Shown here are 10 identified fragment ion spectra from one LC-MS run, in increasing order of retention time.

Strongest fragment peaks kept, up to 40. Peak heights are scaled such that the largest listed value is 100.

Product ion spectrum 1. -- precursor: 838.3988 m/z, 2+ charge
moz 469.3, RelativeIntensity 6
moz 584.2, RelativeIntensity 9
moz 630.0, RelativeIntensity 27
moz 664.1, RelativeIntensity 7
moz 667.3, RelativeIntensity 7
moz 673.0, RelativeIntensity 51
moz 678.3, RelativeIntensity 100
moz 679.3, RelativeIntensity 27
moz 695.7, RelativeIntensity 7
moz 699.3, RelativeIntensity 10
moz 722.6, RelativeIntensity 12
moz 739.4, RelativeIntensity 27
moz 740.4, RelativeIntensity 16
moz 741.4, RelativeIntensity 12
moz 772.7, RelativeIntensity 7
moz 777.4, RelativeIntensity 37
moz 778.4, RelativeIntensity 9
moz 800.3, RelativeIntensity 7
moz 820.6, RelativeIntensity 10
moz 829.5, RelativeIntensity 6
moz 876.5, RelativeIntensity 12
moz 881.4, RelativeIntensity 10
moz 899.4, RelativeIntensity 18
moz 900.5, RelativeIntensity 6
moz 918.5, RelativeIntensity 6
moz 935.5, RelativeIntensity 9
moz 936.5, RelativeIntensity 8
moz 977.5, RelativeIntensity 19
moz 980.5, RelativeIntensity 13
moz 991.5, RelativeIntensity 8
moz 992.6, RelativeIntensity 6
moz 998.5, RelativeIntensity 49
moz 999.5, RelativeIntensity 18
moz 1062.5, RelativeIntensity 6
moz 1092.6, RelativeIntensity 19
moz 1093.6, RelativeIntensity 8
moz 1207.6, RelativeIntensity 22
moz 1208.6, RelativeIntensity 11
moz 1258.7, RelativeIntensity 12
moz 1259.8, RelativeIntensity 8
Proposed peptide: MTVHDDTVVPFVC(+57.02)R (confidence 99%)
Labelled peaks:
ion	m/z
y5+	678.3
y11++	673.0
b9+	998.5
y6+	777.4
y5+ isotope	679.3
y10+	1207.6
y8+	977.5
y9+	1092.6
b9+ isotope	999.5
b8+	899.4
b9-H2O+	980.5
y12++	722.6
y7+	876.5
y10+ isotope	1208.6
b8-H2O+	881.4
b6+	699.3
y6+ isotope	778.4
b5+	584.2
y9+ isotope	1093.6
b7+	800.3
b4+	469.3
b8+ isotope	900.5
prec-H2O++	829.5

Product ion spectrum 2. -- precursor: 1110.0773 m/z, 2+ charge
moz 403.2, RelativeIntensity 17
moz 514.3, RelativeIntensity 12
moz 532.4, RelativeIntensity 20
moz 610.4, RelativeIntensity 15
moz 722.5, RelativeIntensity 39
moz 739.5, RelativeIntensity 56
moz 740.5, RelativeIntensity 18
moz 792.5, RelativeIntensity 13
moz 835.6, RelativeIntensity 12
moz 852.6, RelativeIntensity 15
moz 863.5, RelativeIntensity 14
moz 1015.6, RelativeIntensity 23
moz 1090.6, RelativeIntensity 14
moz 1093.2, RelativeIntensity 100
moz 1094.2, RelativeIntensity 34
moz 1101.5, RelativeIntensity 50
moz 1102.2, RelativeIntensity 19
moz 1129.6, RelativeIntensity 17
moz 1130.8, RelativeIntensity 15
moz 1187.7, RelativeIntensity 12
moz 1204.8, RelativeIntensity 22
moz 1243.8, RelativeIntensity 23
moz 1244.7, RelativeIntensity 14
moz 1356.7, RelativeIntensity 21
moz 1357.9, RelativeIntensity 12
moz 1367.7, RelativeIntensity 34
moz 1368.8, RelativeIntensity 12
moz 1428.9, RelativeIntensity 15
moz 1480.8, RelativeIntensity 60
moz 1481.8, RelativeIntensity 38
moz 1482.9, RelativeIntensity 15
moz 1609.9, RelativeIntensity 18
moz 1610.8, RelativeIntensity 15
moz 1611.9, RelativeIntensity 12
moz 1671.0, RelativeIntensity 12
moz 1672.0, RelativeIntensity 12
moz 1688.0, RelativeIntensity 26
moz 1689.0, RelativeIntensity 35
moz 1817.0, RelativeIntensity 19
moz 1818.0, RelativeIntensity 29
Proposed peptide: RLQLVELYNNLAMEEVER (confidence 99%)
Labelled peaks:
ion	m/z
y12+	1480.8
b6+	739.5
prec-H2O++	1101.5
b6-NH3+	722.5
y12+ isotope	1481.8
y11+	1367.7
b14+	1688.0
b10+	1243.8
b8+	1015.6
y10+	1204.8
b11+	1356.7
y4+	532.4
b15+	1817.0
b6+ isotope	740.5
y13+	1609.9
y3+	403.2
b9+	1129.6
y13+ isotope	1610.8
b7+	852.6
b5+	610.4
y7+	863.5
y9+	1090.6
b10+ isotope	1244.7
y6+	792.5
b11+ isotope	1357.9
y11+ isotope	1368.8
b14-NH3+	1671.0
b14-NH3+ isotope	1672.0
y10-NH3+	1187.7
y4-H2O+	514.3
b7-NH3+	835.6

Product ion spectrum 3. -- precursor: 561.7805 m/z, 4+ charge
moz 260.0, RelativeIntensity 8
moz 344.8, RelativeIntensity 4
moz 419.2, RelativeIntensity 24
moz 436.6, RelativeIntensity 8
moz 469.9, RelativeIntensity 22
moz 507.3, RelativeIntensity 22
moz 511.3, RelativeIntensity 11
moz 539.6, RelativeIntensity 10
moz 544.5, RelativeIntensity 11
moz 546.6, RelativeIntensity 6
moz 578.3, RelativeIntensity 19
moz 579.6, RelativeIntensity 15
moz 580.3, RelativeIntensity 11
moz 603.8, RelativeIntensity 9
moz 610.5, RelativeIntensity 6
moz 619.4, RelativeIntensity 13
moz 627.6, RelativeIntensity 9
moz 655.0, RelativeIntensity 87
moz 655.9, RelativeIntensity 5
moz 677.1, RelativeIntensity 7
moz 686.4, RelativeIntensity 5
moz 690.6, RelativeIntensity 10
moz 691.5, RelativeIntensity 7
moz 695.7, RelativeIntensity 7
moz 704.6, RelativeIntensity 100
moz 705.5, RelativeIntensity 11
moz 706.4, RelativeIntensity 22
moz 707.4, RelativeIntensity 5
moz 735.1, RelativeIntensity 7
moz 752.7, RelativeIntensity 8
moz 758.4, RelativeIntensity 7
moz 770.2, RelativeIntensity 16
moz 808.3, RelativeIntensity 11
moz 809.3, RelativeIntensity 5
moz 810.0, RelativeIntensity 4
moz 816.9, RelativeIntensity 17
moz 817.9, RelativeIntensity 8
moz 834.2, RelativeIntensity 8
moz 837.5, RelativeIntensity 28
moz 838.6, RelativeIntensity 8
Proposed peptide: RFGADHYIYNAVMQAAAFAK (confidence 90%)
Labelled peaks:
ion	m/z
b12++	704.6
b11++	655.0
y8+	837.5
y8++ or y4-NH3+	419.2
y7+	706.4
y5+	507.3
y6+	578.3
b13++	770.2
b10++	619.4
b15+++	580.3
b16+++	603.8
b17+++	627.6
y8+ isotope	838.6
b14++	834.2
b10-H2O++	610.5
y7+ isotope	707.4

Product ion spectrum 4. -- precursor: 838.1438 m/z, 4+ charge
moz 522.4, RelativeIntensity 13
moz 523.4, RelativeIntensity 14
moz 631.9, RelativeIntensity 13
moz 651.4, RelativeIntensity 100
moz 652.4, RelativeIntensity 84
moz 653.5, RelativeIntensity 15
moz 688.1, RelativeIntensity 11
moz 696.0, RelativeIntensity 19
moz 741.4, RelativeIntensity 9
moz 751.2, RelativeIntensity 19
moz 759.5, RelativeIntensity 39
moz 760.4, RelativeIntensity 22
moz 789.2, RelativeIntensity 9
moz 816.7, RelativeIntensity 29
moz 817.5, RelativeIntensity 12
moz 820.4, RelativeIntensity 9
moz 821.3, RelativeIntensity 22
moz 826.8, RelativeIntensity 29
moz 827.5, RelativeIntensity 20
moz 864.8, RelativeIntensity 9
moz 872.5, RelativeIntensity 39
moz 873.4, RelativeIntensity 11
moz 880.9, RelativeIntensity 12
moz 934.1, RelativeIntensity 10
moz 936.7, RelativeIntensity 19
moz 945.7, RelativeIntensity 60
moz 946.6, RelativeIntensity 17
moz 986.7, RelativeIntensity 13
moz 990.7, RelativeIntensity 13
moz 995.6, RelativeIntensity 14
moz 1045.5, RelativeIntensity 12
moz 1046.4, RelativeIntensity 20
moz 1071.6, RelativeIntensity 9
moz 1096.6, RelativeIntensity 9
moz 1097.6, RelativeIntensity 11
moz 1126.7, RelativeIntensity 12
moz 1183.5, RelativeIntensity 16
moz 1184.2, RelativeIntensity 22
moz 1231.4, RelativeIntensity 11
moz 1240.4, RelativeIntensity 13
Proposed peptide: TWEEAAAILDC(+57.02)TVEELQQC(+57.02)NGHAALTYQK (confidence 90%)
Labelled peaks:
ion	m/z
y16++	945.7
b7+	759.5
b8+	872.5
y14++	816.7
b7+ isotope	760.4
y12++	696.0
y20++	1183.5
y11++	631.9
y18++	1045.5
y15++	880.9
b8+ isotope	873.4
y22+++	864.8
b7-H2O+	741.4

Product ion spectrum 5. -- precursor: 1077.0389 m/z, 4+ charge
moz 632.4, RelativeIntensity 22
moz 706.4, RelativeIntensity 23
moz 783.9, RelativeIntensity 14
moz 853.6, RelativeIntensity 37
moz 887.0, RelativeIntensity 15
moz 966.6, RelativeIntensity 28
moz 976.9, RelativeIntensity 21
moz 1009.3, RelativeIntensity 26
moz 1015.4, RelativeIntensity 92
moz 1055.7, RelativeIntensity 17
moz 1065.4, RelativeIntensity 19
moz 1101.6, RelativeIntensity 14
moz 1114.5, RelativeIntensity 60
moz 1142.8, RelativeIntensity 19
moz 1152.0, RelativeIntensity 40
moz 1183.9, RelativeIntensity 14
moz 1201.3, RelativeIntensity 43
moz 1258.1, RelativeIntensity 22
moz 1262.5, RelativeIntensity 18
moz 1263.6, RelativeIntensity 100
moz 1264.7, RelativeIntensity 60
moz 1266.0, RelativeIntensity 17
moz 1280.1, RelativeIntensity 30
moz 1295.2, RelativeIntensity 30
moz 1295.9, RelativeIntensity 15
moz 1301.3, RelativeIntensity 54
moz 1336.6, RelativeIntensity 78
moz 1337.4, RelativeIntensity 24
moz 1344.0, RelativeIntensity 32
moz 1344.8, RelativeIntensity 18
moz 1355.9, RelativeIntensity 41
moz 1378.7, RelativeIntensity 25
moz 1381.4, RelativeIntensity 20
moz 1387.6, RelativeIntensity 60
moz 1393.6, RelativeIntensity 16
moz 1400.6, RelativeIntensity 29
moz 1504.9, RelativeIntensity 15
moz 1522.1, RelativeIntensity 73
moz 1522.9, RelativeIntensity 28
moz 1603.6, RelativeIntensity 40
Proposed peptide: KLYDEVDTHPYEVSLQILREELQQDPAEIFSTIEEK (confidence 90%)
Labelled peaks:
ion	m/z
y11+	1263.6
b22++	1336.6
b25++	1522.1
y11+ isotope	1264.7
y33+++ or b33+++	1301.3
b29+++	1152.0
y7+	853.6
b34+++	1344.0
b21++	1280.1
b23++	1400.6
y8+	966.6
y12+	1378.7
y6+	706.4
b5-NH3+ or y11++	632.4
b9+	1101.6

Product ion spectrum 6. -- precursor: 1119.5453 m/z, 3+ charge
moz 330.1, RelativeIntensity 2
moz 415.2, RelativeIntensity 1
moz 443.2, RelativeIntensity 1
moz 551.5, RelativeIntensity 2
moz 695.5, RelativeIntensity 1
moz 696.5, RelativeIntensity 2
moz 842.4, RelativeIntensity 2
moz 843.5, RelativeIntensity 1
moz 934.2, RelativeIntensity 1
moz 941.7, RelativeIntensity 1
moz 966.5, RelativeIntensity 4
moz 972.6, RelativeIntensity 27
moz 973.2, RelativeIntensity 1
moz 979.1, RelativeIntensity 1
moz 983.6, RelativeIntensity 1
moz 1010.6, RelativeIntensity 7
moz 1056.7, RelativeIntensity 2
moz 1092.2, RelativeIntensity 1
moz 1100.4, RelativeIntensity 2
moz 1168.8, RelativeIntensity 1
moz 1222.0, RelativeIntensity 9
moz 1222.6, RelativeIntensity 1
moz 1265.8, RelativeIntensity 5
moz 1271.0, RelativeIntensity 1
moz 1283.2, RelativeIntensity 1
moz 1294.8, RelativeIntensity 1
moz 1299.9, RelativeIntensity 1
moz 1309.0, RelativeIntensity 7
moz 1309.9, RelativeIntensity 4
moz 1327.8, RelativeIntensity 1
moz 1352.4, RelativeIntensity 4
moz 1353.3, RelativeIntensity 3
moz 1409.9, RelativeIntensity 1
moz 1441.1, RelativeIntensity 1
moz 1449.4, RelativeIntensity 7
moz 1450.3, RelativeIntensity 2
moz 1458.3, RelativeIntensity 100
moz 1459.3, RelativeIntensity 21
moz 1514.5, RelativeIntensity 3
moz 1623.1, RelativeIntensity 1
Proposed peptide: ESLLPNSSSPFAYVEDYMGTNLVFGSPVHAK (confidence 90%)
Labelled peaks:
ion	m/z
y27+++	972.6
y22++	1222.0
y24++	1309.0
y25++	1352.4
y28++	1514.5
b3+	330.1

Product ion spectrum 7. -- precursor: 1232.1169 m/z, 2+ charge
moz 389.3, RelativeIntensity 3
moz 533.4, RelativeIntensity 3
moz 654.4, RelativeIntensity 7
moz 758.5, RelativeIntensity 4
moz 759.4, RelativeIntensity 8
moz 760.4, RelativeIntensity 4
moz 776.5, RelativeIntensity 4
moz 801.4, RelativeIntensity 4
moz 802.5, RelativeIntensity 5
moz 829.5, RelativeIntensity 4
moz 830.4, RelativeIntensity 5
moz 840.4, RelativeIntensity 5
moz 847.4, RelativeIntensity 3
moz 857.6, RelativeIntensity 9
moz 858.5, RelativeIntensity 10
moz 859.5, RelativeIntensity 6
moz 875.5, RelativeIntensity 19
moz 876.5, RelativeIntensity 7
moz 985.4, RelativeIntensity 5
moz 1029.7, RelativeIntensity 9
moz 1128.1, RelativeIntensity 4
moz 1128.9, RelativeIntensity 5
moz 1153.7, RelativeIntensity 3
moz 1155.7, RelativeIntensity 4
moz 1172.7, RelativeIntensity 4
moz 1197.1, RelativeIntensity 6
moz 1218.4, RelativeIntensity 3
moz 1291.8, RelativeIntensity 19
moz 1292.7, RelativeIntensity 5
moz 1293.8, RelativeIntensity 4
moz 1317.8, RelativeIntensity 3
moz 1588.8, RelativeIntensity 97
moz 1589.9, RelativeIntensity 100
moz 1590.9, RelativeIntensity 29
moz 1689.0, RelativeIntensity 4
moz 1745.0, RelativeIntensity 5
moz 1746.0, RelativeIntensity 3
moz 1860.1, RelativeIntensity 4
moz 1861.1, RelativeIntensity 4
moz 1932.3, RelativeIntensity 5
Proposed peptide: VVNGYADGVPSLYVDLFSSSFAR (confidence 90%)
Labelled peaks:
ion	m/z
y14+ isotope	1589.9
y14+	1588.8
b9+	875.5
y11+	1291.8
b9-NH3+	858.5
y9+	1029.7
b9-H2O+	857.6
b8-NH3+	759.4
b9+ isotope	876.5
y6+	654.4
b9-NH3+ isotope	859.5
y11+ isotope	1292.7
y16+	1745.0
y10+	1128.9
y7+	801.4
y17+	1860.1
b8-H2O+	758.5
y17+ isotope	1861.1
b8-NH3+ isotope	760.4
b12-NH3+	1155.7
b12+	1172.7
b8+	776.5
b5+	533.4
b13-H2O+	1317.8
a9+	847.4
y16+ isotope	1746.0

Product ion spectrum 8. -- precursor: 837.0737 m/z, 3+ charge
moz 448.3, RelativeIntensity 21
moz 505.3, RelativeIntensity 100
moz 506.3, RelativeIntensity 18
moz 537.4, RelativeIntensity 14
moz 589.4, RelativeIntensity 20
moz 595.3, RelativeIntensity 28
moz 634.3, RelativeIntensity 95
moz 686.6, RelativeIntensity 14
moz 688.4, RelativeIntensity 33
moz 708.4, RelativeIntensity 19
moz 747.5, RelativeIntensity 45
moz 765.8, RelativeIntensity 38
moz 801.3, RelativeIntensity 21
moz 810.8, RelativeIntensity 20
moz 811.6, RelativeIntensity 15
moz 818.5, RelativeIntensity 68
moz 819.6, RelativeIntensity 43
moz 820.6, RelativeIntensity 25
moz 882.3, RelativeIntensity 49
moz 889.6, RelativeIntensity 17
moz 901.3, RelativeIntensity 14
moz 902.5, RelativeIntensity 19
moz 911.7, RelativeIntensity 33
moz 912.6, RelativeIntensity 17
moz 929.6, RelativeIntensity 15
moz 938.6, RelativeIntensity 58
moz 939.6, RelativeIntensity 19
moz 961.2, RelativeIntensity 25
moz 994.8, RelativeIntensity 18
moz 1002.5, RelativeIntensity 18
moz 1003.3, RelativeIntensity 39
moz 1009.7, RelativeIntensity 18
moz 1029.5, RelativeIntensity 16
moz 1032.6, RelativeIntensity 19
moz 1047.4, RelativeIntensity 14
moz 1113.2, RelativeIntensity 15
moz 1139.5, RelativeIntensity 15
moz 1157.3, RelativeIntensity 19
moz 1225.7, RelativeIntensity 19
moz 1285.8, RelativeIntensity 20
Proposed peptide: DVAMTAVFNQFPDALAALEGSEGR (confidence 99%)
Labelled peaks:
ion	m/z
y5+	505.3
y6+	634.3
y8+	818.5
b18++	938.6
b17++	882.3
y7+	747.5
y8+ isotope	819.6
b19++	1003.3
y17++	911.7
b7+	688.4
y18++	961.2
y4+	448.3
b6+	589.4
y13+	1285.8
y10+	1002.5
y5+ isotope	506.3
y9+	889.6
b18-H2O++	929.6
y11++	537.4
y20++	1047.4

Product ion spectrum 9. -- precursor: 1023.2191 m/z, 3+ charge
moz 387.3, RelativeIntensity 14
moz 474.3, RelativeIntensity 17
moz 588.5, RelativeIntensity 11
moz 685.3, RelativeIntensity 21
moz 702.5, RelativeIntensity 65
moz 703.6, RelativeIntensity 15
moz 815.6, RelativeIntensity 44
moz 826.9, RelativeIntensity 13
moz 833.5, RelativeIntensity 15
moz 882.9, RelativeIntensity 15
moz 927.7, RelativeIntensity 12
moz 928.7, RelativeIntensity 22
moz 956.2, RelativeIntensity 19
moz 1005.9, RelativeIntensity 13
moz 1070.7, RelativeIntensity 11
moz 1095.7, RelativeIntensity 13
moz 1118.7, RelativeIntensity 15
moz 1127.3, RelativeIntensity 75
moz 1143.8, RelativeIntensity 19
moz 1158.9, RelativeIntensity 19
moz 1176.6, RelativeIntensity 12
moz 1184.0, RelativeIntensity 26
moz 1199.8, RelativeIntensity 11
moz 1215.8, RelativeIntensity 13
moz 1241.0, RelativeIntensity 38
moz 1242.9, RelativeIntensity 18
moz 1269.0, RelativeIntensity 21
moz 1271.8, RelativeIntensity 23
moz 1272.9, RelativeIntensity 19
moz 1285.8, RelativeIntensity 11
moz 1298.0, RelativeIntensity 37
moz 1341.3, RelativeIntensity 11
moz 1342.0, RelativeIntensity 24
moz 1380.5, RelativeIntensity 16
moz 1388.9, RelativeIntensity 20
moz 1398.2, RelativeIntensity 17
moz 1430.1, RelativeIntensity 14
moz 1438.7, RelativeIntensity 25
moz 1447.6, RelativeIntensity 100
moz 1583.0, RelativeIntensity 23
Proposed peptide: AAWGMHDLIYLPTITVAASQILNNSLVR (confidence 99%)
Labelled peaks:
ion	m/z
b27++	1447.6
b21++	1127.3
y6+	702.5
y7+	815.6
b23++	1241.0
b24++	1298.0
b22++	1184.0
b14+	1583.0
b11+	1271.8
y8+	928.7
b12++ or y6-NH3+	685.3
b26-H2O++	1388.9
y10+	1143.8
b11+ isotope	1272.9
b10+	1158.9
y4+	474.3
b26++	1398.2
b15-H2O++	833.5
y6+ isotope	703.6
y3+	387.3
b17++	927.7
b25++	1341.3
b20++	1070.7
y5+	588.5
y12+	1285.8

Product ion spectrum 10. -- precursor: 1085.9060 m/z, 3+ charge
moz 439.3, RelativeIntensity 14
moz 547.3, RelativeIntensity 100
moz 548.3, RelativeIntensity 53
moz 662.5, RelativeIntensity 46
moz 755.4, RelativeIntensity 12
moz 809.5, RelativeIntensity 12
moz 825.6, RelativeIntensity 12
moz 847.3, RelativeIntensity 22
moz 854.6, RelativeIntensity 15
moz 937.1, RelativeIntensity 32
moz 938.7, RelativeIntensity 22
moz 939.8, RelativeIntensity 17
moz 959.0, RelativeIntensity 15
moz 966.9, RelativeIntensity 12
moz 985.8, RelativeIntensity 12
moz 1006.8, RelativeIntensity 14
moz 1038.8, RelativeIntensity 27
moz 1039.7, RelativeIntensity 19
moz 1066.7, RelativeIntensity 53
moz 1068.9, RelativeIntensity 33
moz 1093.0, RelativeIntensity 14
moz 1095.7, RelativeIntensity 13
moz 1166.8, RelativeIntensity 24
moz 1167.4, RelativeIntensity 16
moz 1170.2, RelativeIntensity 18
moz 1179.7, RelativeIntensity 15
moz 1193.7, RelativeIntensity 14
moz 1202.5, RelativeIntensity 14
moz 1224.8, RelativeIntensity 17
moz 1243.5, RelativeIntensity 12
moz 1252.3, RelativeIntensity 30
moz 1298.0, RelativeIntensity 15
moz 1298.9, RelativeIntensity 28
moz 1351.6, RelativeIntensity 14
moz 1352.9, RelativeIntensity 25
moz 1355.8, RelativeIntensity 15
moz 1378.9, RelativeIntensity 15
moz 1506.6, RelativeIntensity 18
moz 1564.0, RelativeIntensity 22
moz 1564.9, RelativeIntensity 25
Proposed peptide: VALDENIVALQNALVSNIAQIQEFDPGFAR (confidence 90%)
Labelled peaks:
ion	m/z
y5+	547.3
y9+	1066.7
y6+	662.5
y24-H2O++	1298.9
b10+	1038.8
b15+ isotope	1564.9
b11+	1166.8
y15++	847.3
y8+	938.7
b15+	1564.0
b10+ isotope	1039.7
b8+	854.6
b24++	1298.0
y12+	1378.9
y10+	1179.7
b21++	1095.7
y7+	809.5

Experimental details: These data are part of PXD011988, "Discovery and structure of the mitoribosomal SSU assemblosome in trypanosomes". Sample origin: Trypanosoma brucei brucei TREU927. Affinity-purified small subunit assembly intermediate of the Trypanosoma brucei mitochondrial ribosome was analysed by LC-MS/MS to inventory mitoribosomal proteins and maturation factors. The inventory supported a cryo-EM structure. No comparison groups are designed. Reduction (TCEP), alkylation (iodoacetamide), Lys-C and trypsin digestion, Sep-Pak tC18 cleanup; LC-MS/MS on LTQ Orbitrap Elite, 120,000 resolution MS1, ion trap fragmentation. Proteins were cut into peptides with trypsin. Acquisition was done on LTQ Orbitrap Elite. The fragment scans are low resolution (about ±0.5 m/z).